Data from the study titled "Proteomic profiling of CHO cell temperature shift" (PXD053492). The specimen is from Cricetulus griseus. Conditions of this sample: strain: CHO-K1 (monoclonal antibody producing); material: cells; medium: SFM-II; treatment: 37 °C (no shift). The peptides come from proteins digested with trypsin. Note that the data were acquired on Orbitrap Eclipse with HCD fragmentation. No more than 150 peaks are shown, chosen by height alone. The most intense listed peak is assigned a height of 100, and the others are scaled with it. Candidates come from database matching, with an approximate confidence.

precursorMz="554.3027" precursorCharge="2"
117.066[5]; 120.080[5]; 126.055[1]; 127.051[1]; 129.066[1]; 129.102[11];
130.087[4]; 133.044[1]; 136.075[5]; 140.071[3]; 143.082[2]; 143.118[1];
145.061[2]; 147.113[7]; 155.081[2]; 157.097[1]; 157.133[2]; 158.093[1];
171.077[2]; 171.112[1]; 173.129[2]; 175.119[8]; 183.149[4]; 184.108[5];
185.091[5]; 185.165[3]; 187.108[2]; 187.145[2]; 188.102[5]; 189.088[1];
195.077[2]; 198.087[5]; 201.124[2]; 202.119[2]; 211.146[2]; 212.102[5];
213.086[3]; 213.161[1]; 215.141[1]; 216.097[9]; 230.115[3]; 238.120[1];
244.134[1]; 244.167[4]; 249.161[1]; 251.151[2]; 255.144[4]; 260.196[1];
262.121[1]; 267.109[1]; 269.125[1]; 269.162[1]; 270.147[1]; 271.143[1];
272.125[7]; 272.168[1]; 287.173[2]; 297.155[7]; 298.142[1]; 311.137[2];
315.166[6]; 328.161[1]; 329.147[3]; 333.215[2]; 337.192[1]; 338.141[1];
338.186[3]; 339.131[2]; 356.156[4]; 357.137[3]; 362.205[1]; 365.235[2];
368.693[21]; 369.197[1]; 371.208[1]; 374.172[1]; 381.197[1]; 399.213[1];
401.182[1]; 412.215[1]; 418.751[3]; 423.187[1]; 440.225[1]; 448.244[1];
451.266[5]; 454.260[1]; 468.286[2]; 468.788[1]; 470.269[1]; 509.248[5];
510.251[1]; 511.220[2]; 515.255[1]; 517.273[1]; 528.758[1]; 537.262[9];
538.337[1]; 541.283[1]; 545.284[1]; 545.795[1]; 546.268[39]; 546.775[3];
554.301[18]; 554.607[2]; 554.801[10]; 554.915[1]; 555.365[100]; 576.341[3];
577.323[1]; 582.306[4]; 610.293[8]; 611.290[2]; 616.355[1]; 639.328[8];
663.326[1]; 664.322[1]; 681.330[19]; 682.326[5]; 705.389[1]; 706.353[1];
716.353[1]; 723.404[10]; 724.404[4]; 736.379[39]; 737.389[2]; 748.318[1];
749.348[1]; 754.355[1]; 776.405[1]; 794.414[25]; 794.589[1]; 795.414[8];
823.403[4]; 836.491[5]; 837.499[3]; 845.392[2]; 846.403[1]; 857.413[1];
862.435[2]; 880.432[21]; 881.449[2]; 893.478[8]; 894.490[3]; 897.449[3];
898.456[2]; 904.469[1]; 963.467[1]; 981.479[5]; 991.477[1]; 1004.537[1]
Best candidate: GDVIFKDSVK 90%
Precursor mass error: -5.7 ppm
Backbone bonds with an ion: 8 of 9
Precursor neutral mass: 1106.591 Da
Fragment annotation:
129.102 y1-H2O
723.404 y6
147.113 y1
272.125 b3
836.491 y7
120.080 immonium F
130.087 y1-NH3
724.404 y6 isotope
837.499 y7 isotope
418.751 y7++
576.341 y5
845.392 b8-NH3
862.435 b8
145.061 a2
333.215 y3
468.286 y8++
468.788 y8++ isotope
545.795 precursor-NH3++
448.244 y4
705.389 y6-H2O
244.134 a3
362.205 y6++
Looks chimeric with: QTGSPGMIYR, charge 2, m/z 555.27; its peaks: y1 175.119, b2 230.115, y2 338.186, b4 374.172, y3 451.266, y4 582.306, y5 639.328